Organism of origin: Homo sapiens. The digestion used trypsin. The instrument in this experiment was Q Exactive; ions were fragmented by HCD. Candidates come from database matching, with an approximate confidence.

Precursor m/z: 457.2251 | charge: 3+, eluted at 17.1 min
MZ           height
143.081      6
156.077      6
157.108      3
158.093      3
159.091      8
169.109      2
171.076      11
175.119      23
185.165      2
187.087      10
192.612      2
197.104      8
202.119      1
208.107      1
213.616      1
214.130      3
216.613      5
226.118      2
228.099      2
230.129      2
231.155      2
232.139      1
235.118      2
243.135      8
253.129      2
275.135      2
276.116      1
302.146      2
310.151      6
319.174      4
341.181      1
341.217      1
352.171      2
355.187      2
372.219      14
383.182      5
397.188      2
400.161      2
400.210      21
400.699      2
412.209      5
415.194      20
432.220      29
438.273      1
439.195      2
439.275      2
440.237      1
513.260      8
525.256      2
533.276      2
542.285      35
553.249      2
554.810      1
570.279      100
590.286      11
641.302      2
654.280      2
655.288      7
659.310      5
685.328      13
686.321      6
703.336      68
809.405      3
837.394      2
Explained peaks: y(1) +R at 175.119 | y(3) +GS at 319.174 | y(4) +P[Oxidation] at 432.220 | y(4)++ at 216.613 | y(5) +T at 533.276 | y(6) +G at 590.286 | y(7) +P[Oxidation] at 703.336 | y(7)++ at 352.171 | y(8)++ +P at 400.699 | b(2) +RG at 214.130 | b(3) +W at 400.210 | b(4) +P[Oxidation] at 513.260 | b(5) +G at 570.279 | b(8) +PP[Oxidation]G at 837.394 | y(1)-H2O at 157.108 | y(1)-NH3 at 158.093 | y(3)-NH3 at 302.146 | y(4)-NH3 at 415.194 | y(7)-H2O at 685.328 | b(2)-NH3 at 197.104 | b(3)-NH3 at 383.182 | b(5)-NH3 at 553.249 | a(3) at 372.219 | a(5) at 542.285 | a(8) at 809.405 | internal-P[Oxidation]G-CO at 143.081 | internal-P[Oxidation]G at 171.076 | W immonium at 159.091
Plausible peptides:
#1 RGWP[Oxidation]GPP[Oxidation]GTP[Oxidation]GSR 90%
Modifications: oxidation on P4, oxidation on P7 and oxidation on P10
Molecular formula: C58H88N20O19
Calculated mass: 1368.6535 Da
Precursor mass error: +0.0 ppm
Share of listed intensity explained: 80%
Backbone bonds with an ion: 10 of 12
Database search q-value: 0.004
Protein's organism: Homo sapiens
Precursor neutral mass: 1368.653 Da